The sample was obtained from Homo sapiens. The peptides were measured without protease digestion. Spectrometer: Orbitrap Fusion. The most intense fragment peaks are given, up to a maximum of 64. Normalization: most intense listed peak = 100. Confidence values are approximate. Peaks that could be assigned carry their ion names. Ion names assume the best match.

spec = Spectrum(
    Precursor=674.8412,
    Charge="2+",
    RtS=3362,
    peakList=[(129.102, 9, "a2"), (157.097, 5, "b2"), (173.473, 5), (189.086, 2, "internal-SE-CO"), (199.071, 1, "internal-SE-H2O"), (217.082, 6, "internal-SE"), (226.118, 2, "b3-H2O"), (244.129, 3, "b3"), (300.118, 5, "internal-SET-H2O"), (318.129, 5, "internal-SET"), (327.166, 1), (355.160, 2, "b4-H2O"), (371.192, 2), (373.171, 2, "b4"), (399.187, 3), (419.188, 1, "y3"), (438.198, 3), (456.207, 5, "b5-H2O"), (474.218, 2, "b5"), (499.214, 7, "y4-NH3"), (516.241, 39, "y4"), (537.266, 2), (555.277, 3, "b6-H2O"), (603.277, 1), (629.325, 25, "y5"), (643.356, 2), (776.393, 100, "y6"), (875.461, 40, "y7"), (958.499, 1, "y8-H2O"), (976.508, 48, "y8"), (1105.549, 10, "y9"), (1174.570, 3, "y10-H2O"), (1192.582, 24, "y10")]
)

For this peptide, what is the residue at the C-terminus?
The residue is aspartate (D).

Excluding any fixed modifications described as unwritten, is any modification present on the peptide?
No, none to report.

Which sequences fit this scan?
GVSETVFLPRED
Est. probability: 0.99